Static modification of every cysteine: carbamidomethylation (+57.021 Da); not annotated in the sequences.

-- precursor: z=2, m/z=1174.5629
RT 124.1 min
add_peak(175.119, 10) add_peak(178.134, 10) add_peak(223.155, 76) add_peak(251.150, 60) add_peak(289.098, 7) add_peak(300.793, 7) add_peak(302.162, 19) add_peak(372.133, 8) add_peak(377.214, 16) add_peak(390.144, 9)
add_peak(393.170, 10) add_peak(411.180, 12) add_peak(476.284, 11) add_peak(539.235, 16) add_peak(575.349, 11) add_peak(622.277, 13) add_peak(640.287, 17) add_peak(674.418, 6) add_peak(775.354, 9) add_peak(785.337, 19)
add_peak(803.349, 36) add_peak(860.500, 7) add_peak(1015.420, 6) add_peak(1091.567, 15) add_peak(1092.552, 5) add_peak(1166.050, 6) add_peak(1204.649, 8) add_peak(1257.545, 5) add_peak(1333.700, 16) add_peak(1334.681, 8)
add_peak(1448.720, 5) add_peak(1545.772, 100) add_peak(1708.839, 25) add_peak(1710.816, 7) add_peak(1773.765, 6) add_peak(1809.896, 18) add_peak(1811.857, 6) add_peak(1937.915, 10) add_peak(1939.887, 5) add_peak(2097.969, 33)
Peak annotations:
175.12: y1
223.16: a2
251.15: b2
289.10: int(CQ)
372.13: int(CQT-H2O)
377.21: y3
390.14: int(CQT)
393.17: b3-H2O
411.18: b3
476.28: y4
539.24: b4
575.35: y5
622.28: b5-H2O
640.29: b5
674.42: y6
775.35: a6
785.34: b6-H2O
803.35: b6
860.50: y7
1015.42: b8
1091.57: y9
1166.05: precursor-NH3++
1204.65: y10
1257.55: b10
1333.70: y11
1448.72: y12
1545.77: y13
1708.84: y14
1773.77: b14
1809.90: y15
2097.97: y17
Candidate peptides:
- HICQTYPDEICAWVVVTTR, 99%
Mods: only the fixed ones
Molecular formula: C103H158N28O31S2
Monoisotopic mass: 2347.1089 Da
Error: +1.0 ppm
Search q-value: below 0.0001
Stretches of unproven order: H1-I2, C11-A12

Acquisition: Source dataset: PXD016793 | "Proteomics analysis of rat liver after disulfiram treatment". The origin of the sample is Rattus norvegicus. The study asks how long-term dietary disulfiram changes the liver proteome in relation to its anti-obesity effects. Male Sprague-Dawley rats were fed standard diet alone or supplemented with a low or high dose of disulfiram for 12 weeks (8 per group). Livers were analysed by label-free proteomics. Sample conditions: strain: Sprague-Dawley; material: liver; treatment: disulfiram; dose: 100 mg/kg body weight; medium: standard diet; time: 12 weeks. Proteolysis was carried out with trypsin. Which instrument and fragmentation? Q Exactive and HCD.